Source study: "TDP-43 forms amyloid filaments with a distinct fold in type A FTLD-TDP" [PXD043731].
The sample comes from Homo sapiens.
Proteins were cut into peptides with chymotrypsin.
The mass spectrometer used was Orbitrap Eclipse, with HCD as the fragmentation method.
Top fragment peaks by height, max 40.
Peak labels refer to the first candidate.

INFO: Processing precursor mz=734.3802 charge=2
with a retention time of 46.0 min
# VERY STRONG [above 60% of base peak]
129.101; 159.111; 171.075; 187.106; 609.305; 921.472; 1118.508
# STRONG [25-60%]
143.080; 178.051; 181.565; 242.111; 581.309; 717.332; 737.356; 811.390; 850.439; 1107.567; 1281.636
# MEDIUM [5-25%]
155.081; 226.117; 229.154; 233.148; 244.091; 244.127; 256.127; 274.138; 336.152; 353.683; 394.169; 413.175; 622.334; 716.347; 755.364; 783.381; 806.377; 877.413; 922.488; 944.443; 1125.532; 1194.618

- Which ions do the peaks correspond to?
  y(2) +TL (233.15) | y(6) (622.33) | y(7) +D (737.36) | y(8) +L (850.44) | y(9) +A (921.47) | y(11) +SV (1107.57) | y(12) +S (1194.62) | y(13) +S (1281.64) | b(2) +SV (187.11) | b(3) +S (274.14) | b(3)-H2O (256.13) | b(13)-H2O++ (609.31) | a(2) (159.11)

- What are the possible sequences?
  SVSSSVALDKSSSTL
Certainty: high, 99%
Other candidates: none

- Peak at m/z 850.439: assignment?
  m/z 850.439: y(8), the last 8 residues (LDKSSSTL), charge 1+.

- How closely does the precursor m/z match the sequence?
  With a calculated m/z of 734.3805, the error comes to -0.4 ppm.